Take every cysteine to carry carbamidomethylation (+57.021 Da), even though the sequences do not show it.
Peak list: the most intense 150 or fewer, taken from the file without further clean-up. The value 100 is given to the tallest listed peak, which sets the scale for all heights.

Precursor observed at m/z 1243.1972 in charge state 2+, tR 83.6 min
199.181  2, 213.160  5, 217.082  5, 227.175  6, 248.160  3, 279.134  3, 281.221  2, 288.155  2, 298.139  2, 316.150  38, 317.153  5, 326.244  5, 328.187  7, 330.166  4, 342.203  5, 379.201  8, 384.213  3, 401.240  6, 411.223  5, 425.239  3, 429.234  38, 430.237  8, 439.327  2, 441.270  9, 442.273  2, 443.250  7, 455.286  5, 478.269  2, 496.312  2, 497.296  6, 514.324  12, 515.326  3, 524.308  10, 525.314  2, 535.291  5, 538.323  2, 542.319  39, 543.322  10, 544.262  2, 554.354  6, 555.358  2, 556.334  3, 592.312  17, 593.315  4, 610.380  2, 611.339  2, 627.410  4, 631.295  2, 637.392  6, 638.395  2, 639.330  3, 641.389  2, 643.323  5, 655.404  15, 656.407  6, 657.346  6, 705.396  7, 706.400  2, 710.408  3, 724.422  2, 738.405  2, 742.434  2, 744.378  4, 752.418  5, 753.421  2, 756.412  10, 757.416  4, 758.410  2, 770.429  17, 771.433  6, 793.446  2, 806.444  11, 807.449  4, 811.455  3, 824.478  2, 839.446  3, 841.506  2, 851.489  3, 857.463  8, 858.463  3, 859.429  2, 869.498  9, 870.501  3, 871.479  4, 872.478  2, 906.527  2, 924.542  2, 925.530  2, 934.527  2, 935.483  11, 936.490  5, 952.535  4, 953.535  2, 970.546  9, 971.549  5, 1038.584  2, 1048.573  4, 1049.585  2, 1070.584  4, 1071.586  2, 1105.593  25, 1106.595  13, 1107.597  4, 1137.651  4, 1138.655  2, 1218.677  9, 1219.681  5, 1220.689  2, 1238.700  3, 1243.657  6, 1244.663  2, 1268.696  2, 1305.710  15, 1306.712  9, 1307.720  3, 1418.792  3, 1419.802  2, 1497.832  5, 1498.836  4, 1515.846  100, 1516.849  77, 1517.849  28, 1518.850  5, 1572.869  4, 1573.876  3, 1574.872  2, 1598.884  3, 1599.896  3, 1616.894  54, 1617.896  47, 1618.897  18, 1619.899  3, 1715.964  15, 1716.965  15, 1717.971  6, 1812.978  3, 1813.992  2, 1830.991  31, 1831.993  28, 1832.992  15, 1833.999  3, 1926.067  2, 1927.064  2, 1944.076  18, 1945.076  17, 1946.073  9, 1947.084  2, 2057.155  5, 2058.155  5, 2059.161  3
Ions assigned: int. LL-CO 199.18; int. VL 213.16; b(2) 217.08; int. LL 227.18; y(2) 248.16; a(3) 288.16; b(3)-H2O 298.14; b(3) 316.15; b(3) 13C 317.15; int. VLL 326.24; int. DVL 328.19; int. LLD 342.20; y(3) 379.20; a(4) 401.24; b(4)-H2O 411.22; b(4) 429.23; b(4) 13C 430.24; int. VLLL 439.33; int. DVLL 441.27; int. DVLL 13C 442.27; int. LLLD 455.29; y(4) 478.27; a(5) 514.32; a(5) 13C 515.33; b(5)-H2O 524.31; b(5)-H2O 13C 525.31; y(5) 535.29; b(5) 542.32; b(5) 13C 543.32; y(6) 592.31; y(6) 13C 593.32; a(6) 627.41; b(6)-H2O 637.39; b(6)-H2O 13C 638.40; b(6) 655.40; b(6) 13C 656.41; y(7) 705.40; y(7) 13C 706.40; a(7) 742.43; b(7)-H2O 752.42; b(7)-H2O 13C 753.42; b(7) 770.43; b(7) 13C 771.43; y(8) 806.44; y(8) 13C 807.45; a(8) 841.51; b(8)-H2O 851.49; b(8) 869.50; b(8) 13C 870.50; y(9) 935.48; y(9) 13C 936.49; b(9)-H2O 952.54; b(9)-H2O 13C 953.54; b(9) 970.55; b(9) 13C 971.55; y(10) 1048.57; y(10) 13C 1049.59; y(11) 1105.59; y(11) 13C 1106.60; y(11) 13C2 1107.60; y(12) 1218.68; y(12) 13C 1219.68; y(12) 13C2 1220.69; y(13) 1305.71; y(13) 13C 1306.71; y(13) 13C2 1307.72; y(14) 1418.79; y(14) 13C 1419.80; y(15)-H2O 1497.83; y(15)-H2O 13C 1498.84; y(15) 1515.85; y(15) 13C 1516.85; y(15) 13C2 1517.85; y(15) 13C3 1518.85; y(16)-H2O 1598.88; y(16)-H2O 13C 1599.90; y(16) 1616.89; y(16) 13C 1617.90; y(16) 13C2 1618.90; y(16) 13C3 1619.90; y(17) 1715.96; y(17) 13C 1716.97; y(17) 13C2 1717.97; y(18)-H2O 1812.98; y(18)-H2O 13C 1813.99; y(18) 1830.99; y(18) 13C 1831.99; y(18) 13C2 1832.99; y(18) 13C3 1834.00; y(19)-H2O 1926.07; y(19)-H2O 13C 1927.06; y(19) 1944.08; y(19) 13C 1945.08; y(19) 13C2 1946.07; y(19) 13C3 1947.08; y(20) 2057.16; y(20) 13C 2058.16; y(20) 13C2 2059.16
Ranking:
- TDVLLLDVTPLSLGIETLGGVMTK 99%
Chemical formula: C111H193N25O36S; Calculated mass: 2484.3761 Da; Error: +1.5 ppm; Explained intensity: 87%; Cleavages seen: 21 of 23; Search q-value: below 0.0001; Species: Cupriavidus necator; Neutral mass: 2484.380 Da; Residues whose order the peaks leave open: T1-D2, T23-K24

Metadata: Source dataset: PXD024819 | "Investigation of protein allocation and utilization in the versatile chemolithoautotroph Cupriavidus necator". Organism of origin: Cupriavidus necator H16. Proteolytic enzyme: trypsin. Note that the data were acquired on Q Exactive HF with HCD fragmentation.